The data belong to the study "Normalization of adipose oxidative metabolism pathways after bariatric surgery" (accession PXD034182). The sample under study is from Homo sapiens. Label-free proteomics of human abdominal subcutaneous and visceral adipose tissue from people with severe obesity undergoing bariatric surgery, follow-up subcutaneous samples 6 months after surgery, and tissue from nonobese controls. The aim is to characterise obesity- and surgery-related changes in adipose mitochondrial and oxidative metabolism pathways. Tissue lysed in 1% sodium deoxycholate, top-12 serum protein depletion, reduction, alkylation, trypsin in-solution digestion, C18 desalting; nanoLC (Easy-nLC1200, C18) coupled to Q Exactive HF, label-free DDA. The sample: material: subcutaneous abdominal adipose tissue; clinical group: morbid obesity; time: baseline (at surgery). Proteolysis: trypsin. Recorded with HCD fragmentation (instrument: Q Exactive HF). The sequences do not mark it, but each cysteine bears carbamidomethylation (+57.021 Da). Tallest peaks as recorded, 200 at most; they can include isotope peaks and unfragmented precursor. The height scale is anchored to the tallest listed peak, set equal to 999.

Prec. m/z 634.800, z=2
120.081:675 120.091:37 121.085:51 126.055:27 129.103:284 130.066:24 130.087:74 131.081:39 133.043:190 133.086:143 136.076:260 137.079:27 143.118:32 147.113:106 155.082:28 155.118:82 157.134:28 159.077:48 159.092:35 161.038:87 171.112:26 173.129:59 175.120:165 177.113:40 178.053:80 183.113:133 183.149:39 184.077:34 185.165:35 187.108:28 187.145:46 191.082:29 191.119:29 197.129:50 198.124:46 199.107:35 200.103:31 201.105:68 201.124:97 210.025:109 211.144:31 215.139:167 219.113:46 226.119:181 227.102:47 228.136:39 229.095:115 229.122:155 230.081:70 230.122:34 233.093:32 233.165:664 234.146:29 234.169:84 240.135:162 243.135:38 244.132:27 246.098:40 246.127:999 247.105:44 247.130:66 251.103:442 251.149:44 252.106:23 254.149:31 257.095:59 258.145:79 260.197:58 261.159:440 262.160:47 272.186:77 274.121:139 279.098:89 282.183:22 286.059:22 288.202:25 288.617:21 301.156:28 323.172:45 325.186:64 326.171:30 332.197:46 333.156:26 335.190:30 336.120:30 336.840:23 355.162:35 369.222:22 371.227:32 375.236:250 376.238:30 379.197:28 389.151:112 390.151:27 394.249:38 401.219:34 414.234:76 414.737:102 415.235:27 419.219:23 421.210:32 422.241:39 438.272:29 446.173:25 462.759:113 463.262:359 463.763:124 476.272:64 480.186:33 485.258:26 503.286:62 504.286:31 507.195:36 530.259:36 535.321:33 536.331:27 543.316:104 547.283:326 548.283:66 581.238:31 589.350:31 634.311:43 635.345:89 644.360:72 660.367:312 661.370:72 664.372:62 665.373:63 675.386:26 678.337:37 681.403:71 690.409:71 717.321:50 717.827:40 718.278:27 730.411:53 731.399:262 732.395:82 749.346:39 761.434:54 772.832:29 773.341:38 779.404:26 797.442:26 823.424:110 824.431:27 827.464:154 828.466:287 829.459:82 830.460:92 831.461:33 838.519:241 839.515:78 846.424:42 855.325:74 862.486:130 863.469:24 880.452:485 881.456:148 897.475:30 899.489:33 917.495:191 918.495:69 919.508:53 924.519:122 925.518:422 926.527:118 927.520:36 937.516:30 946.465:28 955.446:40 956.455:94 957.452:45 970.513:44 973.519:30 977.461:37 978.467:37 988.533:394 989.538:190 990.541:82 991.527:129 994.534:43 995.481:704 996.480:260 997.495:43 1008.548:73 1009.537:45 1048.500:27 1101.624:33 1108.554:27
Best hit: CLDGYIGDSIR
Chance of being right: 99%
Could also be: -
Modified residues: only the fixed ones
Molecular formula: C53H85N15O19S
Share of listed intensity explained: 28%
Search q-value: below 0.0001
From protein: Laminin subunit alpha-4 (LAMA4, Q16363)
Location: 113-123
Organism: Homo sapiens
Stretches of unproven order: G7-D8
Identified fragments:
y1: 175.120
y2: 288.202
y3: 375.236
y5: 547.283
y6: 660.367
y7: 823.424
y8: 880.452
y9: 995.481
y10: 1108.554
b2: 274.121
b3: 389.151
b4: 446.173
y5-NH3: 530.259
y9-H2O: 977.461
y9-NH3: 978.467
a1: 133.043
a2: 246.127
internal DGY: 336.120
imm(Y): 136.076
imm(Y) 13C: 137.079
a2 13C: 247.130
y3 13C: 376.238
b3 13C: 390.151
y5 13C: 548.283
y6 13C: 661.370
y7 13C: 824.431
y8 13C: 881.456
y9 13C: 996.480
Likely also present: IDIPPGAVLENK [z=2] - y1 147.113, y4 503.286, y7 730.411, y8 827.464, y9 924.519